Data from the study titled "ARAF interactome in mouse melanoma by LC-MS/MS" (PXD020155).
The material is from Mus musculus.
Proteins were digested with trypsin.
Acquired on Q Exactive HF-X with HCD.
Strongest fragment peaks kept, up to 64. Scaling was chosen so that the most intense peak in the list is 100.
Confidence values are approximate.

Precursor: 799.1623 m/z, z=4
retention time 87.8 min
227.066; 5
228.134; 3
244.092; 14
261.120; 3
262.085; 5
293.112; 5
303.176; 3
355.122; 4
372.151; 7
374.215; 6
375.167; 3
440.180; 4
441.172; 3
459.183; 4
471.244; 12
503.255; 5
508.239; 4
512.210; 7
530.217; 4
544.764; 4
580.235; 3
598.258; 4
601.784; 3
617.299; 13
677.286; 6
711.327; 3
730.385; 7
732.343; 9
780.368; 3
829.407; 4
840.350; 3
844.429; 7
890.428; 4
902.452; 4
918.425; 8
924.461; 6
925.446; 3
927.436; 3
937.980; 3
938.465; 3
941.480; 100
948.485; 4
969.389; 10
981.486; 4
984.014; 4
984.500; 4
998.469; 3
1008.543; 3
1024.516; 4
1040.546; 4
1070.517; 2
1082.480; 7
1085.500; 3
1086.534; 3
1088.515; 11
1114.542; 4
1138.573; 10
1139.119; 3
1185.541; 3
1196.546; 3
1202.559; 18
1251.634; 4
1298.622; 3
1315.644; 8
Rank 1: GERNFQWPVLAFVIQHHDLEGLEIAM[Oxidation]K
Confidence: 0.60
Runners-up: anything else 0.40
Peaks accounted for:
- 948.485: y16++
- 984.014: y17++
- 1040.546: y18++
- 732.343: b6
- 918.425: b7
- 508.239: b8++
- 1114.542: b9
- 1008.543: y18-CH4SO++
- 890.428: a7